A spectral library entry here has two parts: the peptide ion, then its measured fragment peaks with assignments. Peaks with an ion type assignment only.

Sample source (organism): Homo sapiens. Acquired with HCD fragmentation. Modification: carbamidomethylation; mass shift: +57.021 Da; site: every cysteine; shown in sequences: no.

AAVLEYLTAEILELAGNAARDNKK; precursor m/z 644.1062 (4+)
185.1646 (int. 0.26) "int(VL-CO)"
197.1284 (int. 0.28) "int(LT-H2O)"
199.1802 (int. 0.29) "int(IL-CO)"
201.0865 (int. 0.11) "int(AE)"
213.1597 (int. 0.18) "int(VL)"
215.1388 (int. 0.40) "int(LT)"
227.1751 (int. 0.14) "int(IL)"
242.1494 (int. 0.38) "b3"
243.1329 (int. 0.54) "int(LE)"
302.1343 (int. 0.11) "int(TAE)"
314.1726 (int. 0.10) "int(AEI)"
356.2189 (int. 0.13) "int(EIL)"
389.2514 (int. 0.15) "y3"
406.1955 (int. 0.14) "int(LEY)"
484.2778 (int. 0.17) "b5"
487.2619 (int. 0.29) "y9++"
514.2729 (int. 0.11) "int(RDNK)"
522.7802 (int. 0.65) "y10++"
579.3221 (int. 0.74) "y11++"
634.8388 (int. 0.18) "y12-H2O++"
647.3398 (int. 0.18) "b6"
691.3759 (int. 0.10) "y13-H2O++"
700.3853 (int. 1.00) "y13++"
731.4145 (int. 0.12) "y6"
756.9250 (int. 0.31) "y14++"
757.4289 (int. 0.34) "y14++ isotope"
760.4218 (int. 0.12) "b7"
821.4457 (int. 0.30) "y15++"
843.4580 (int. 0.13) "b8-H2O"
856.9663 (int. 0.37) "y16++"
861.4675 (int. 0.13) "b8"
907.4894 (int. 0.52) "y17++"
916.4865 (int. 0.11) "y8"
964.0316 (int. 0.22) "y18++"
973.5155 (int. 0.39) "y9"
1044.5488 (int. 0.39) "y10"
1061.5535 (int. 0.20) "b10"
1157.6399 (int. 0.13) "y11"
1286.6886 (int. 0.11) "y12"
Est. probability: 0.99

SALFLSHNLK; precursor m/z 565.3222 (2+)
110.0715 (int. 0.26) "imm. H"
120.0808 (int. 0.41) "imm. F"
129.1021 (int. 0.09) "y1-H2O"
130.0862 (int. 0.09) "y1-NH3"
131.0814 (int. 0.41) "a2"
147.1124 (int. 0.11) "y1"
159.0765 (int. 0.47) "b2"
225.0979 (int. 0.23) "int(SH)"
233.1646 (int. 0.58) "int(LF-CO)"
252.1084 (int. 0.16) "int(HN)"
254.1495 (int. 0.08) "b3-H2O"
260.1961 (int. 0.05) "y2"
261.1590 (int. 0.26) "int(LF)"
272.1599 (int. 0.61) "b3"
321.1292 (int. 0.05) "int(SHN-H2O)"
339.1409 (int. 0.23) "int(SHN)"
357.2125 (int. 0.13) "y3-NH3"
365.1920 (int. 0.05) "int(HNL)"
374.2412 (int. 0.31) "y3"
391.2328 (int. 0.05) "a4"
401.2162 (int. 0.04) "b4-H2O"
419.2274 (int. 0.11) "b4"
429.7438 (int. 0.11) "y7++"
452.2249 (int. 0.31) "int(LSHN)"
485.2512 (int. 0.05) "int(FLSH)"
486.2892 (int. 0.08) "y8++"
494.2736 (int. 0.06) "y4-NH3"
511.2984 (int. 0.30) "y4"
580.3201 (int. 0.05) "y5-H2O"
581.3038 (int. 0.07) "y5-NH3"
598.3301 (int. 1.00) "y5"
693.4069 (int. 0.08) "y6-H2O"
694.3850 (int. 0.12) "y6-NH3"
711.4138 (int. 0.94) "y6"
840.4710 (int. 0.06) "y7-H2O"
841.4651 (int. 0.06) "y7-NH3"
858.4827 (int. 0.82) "y7"
870.4431 (int. 0.06) "b8"
971.5682 (int. 0.19) "y8"
Est. probability: 0.99

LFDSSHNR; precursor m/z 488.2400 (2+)
110.0715 (int. 0.02) "imm. H"
120.0814 (int. 0.47) "imm. F"
175.1196 (int. 0.11) "y1"
233.1656 (int. 0.48) "a2"
235.1087 (int. 0.02) "int(FD-CO)"
257.1313 (int. 0.02) "y4++"
261.1606 (int. 0.09) "b2"
263.1035 (int. 0.05) "int(FD)"
272.1366 (int. 0.02) "y2-NH3"
289.1625 (int. 0.06) "y2"
300.6471 (int. 0.07) "y5++"
349.1554 (int. 0.03) "y6-H2O++"
358.1606 (int. 0.12) "y6++"
376.1888 (int. 0.04) "b3"
409.1968 (int. 0.02) "y3-NH3"
422.6898 (int. 0.05) "y7-H2O++"
423.1845 (int. 0.03) "y7-NH3++"
426.2218 (int. 0.09) "y3"
427.1597 (int. 0.02) "int(DSSH)"
431.6953 (int. 0.21) "y7++"
513.2556 (int. 0.15) "y4"
582.2762 (int. 0.02) "y5-H2O"
583.2579 (int. 0.03) "y5-NH3"
600.2870 (int. 0.46) "y5"
697.3033 (int. 0.06) "y6-H2O"
698.2873 (int. 0.07) "y6-NH3"
715.3141 (int. 1.00) "y6"
844.3688 (int. 0.02) "y7-H2O"
862.3818 (int. 0.30) "y7"
Est. probability: 0.99